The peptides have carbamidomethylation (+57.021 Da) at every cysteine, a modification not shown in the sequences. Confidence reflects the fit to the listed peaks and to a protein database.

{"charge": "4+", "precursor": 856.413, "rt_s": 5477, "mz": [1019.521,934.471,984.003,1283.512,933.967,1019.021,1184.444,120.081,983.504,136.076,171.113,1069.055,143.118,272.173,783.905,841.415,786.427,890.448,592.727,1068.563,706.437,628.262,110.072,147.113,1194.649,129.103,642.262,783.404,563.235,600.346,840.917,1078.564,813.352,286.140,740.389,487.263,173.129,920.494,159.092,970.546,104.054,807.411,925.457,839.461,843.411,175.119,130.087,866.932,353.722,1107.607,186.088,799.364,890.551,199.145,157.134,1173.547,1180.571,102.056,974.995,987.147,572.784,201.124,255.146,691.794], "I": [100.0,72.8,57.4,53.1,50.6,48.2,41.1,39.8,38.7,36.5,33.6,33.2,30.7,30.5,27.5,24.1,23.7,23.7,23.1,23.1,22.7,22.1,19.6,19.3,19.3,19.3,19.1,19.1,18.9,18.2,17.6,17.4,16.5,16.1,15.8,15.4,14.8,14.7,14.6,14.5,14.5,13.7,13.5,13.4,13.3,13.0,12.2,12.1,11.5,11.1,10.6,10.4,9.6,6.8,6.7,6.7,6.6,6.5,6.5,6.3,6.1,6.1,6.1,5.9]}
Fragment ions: 175.119 y1 +R, 272.173 y2 +P, 487.263 y4 +NT, 600.346 y5 +I, 786.427 y6 +W, 970.546 y8 +LA, 1107.607 y9 +H, 1194.649 y10 +S, 783.404 y13²⁺ +SHF, 840.917 y14²⁺ +D, 890.448 y15²⁺ +V, 933.967 y16²⁺ +S, 983.504 y17²⁺ +V, 1019.021 y18²⁺ +A, 1068.563 y19²⁺ +V, 255.146 y2-NH3, 839.461 y7-H2O, 925.457 y16-NH3²⁺, 974.995 y17-NH3²⁺, 813.352 b14-H2O²⁺, 102.056 Imm-E, 110.072 Imm-H, 120.081 Imm-F, 159.092 Imm-W, 783.905 y13²⁺ iso1, 841.415 y14²⁺ iso1, 934.471 y16²⁺ iso1, 984.003 y17²⁺ iso1, 1019.521 y18²⁺ iso1
Proposed peptide: (+43.01)-NEFHDVNCEVVAVSVDSHFSHLAWINTPR
How sure: 90%
PTMs: carbamylation on the N-terminus
Elemental formula: C150H220N44O47S
Calculated monoisotopic mass: 3421.5898 Da
From protein: Thioredoxin-dependent peroxide reductase, mitochondrial (PRDX3, P30048)
Protein positions: 120-148
Residues whose order the peaks leave open: N1-V10, S17-F19, L22-A23, N26-T27

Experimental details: Source species: Homo sapiens. Recorded for this sample: material: kidney tissue; method: LC-MS/MS, Q Exactive HF. Which fragmentation method? HCD.